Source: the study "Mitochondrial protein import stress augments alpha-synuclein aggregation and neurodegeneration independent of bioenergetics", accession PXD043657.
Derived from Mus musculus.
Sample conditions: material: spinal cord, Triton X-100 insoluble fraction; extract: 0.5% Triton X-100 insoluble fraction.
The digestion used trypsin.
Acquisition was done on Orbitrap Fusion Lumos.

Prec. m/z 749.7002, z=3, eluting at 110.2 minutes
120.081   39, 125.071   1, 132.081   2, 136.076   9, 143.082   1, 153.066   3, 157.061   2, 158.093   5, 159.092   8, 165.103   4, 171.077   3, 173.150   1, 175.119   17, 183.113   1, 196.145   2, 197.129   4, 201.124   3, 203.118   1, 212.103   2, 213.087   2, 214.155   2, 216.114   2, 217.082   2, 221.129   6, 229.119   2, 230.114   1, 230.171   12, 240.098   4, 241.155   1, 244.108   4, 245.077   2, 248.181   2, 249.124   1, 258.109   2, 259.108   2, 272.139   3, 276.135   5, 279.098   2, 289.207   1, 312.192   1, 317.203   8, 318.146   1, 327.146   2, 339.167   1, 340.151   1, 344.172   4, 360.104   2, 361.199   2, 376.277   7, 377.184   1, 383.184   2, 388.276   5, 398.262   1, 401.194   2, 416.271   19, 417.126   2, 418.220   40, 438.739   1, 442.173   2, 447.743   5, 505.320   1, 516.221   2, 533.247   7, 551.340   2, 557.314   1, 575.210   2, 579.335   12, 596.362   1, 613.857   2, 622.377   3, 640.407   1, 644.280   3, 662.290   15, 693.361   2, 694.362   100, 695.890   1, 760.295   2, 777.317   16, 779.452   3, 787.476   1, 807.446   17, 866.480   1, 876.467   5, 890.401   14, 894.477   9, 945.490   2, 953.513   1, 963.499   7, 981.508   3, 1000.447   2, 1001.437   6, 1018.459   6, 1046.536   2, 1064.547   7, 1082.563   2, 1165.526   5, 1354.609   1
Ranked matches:
* (+229.16)-SVYDISSTFQIDEDGWR (99%)
Formula: C97[13C]4H148N23[15N]O34 | Calculated monoisotopic mass: 2246.0694 Da | Precursor error: +4.2 ppm | Intensity explained: 84% | Bond coverage: 16 of 16 | Protein match: Laminin subunit gamma-1 (Lamc1, P02468) | Position in protein: 509-525 | Species: Mus musculus | Observed mass: 2246.079 Da | Specificity: one end was not made by the enzyme | Residues the ladder does not order: none
Annotation: 120.081 (imm. F), 136.076 (imm. Y), 158.093 (y1-NH3), 159.092 (imm. W), 175.119 (y1), 183.113 (int IS-H2O), 201.124 (int IS), 216.114 (int GW-CO), 217.082 (int DE-CO), 221.129 (int TF-CO), 229.119 (int DI), 230.171 (whole tag), 244.108 (int GW), 245.077 (int DE), 249.124 (int TF), 276.135 (int FQ), 279.098 (int YD), 289.207 (a1), 317.203 (b1), 344.172 (y2-NH3), 360.104 (int DED), 361.199 (y2), 377.184 (int TFQ), 388.276 (a2), 398.262 (b2-H2O), 401.194 (y3-NH3), 416.271 (b2), 417.126 (int DEDG), 418.220 (y3), 516.221 (y4-NH3), 533.247 (y4), 551.340 (a3), 579.335 (b3), 644.280 (y5-H2O), 662.290 (y5), 694.362 (b4), 760.295 (y6-NH3), 777.317 (y6), 779.452 (a5), 807.446 (b5), 866.480 (a6), 876.467 (b6-H2O), 890.401 (y7), 894.477 (b6), 953.513 (a7), 963.499 (b7-H2O), 981.508 (b7), 1000.447 (y8-H2O), 1001.437 (y8-NH3), 1018.459 (y8), 1064.547 (b8-H2O), 1082.563 (b8), 1165.526 (y9)